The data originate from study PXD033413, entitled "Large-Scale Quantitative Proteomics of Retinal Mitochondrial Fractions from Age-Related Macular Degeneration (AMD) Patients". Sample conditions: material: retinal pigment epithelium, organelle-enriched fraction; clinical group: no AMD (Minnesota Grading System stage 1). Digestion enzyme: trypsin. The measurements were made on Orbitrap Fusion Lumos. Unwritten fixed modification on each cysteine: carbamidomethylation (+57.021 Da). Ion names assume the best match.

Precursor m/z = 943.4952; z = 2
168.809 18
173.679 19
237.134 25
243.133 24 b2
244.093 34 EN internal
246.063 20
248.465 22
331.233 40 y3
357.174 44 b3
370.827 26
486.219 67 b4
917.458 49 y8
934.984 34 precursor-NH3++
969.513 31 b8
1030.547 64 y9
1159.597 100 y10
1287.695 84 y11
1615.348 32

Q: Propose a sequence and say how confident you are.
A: IENELKEINTNQEALK
Chance of being right: 99%
Not ruled out: none found

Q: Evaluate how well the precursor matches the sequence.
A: The deviation from the calculated m/z of 943.4969 is -1.8 ppm.

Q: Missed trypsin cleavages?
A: Yes, 1; the enzyme did not cut after K6.